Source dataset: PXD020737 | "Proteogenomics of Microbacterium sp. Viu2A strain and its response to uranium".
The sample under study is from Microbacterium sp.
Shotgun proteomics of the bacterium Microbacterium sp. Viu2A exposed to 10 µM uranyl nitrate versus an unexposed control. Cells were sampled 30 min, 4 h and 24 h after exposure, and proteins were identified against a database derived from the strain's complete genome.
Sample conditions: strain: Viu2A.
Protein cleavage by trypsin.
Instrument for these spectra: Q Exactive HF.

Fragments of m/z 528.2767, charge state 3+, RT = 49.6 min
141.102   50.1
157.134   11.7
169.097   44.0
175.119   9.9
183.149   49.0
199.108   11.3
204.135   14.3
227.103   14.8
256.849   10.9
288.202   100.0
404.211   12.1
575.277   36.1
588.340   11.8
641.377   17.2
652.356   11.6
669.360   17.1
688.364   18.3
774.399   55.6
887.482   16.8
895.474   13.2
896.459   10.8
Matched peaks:
- y1 +R, 175.119
- y2 +L, 288.202
- y5 +GDD, 575.277
- y6 +L, 688.364
- b7, 669.360
- b9 +PE, 895.474
- y8-H2O, 896.459
- a7, 641.377
Peptide call: IGGRPSTPELGDDLR
Estimated probability: 0.90
Mods: none
Molecular formula: C66H111N21O24
Calculated monoisotopic mass: 1581.8111 Da
Bond coverage: 5 of 14
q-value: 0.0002
Stretches of unproven order: I1-T7, P8-E9, G11-D13